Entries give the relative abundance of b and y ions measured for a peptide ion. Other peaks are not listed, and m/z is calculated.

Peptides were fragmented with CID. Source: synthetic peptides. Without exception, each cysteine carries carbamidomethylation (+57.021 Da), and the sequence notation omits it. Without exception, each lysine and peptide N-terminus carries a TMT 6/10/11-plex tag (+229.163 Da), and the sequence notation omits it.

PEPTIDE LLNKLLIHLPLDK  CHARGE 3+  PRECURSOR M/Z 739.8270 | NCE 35
343.254 2 b1
376.276 15 y1
464.323 5 b4++
491.303 3 y2
520.865 8 b5++
577.407 20 b6++
589.379 1 y8++
604.387 4 y3
633.949 42 b7++
645.921 3 y9++
701.440 71 y4
702.479 100 b8++
759.021 57 b9++
814.524 9 y5
864.089 3 b11++
881.571 1 y11++
921.603 18 b12++
938.113 2 y12++
951.582 11 y6
1040.723 2 b5
1064.667 1 y7
1153.807 3 b6
1266.891 7 b7

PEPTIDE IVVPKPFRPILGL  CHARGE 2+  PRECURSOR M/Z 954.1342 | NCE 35
343.254 21 b1
442.323 40 b2
512.344 1 y5
541.391 33 b3
620.415 1 b7++
668.445 4 y6
683.942 39 y10++
698.466 12 b8++
733.476 9 y11++
783.011 9 y12++
803.534 7 b10++
815.514 1 y7
860.076 12 b11++
888.587 10 b12++
912.567 23 y8
995.702 10 b5
1239.823 2 b7
1269.824 4 y9
1366.877 100 y10
1395.924 2 b8
1465.946 26 y11
1565.014 27 y12

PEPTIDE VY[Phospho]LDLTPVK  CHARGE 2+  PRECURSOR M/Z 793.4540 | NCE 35
329.239 9 b1
376.276 61 y1
393.768 1 y5++
451.281 2 y6++
475.344 6 y2
572.268 100 b2
629.338 7 y8++
673.445 32 y4
685.352 12 b3
786.529 34 y5
800.379 43 b4
901.556 13 y6
913.463 24 b5
1014.640 20 y7
1111.564 5 b7
1210.632 25 b8
1257.669 9 y8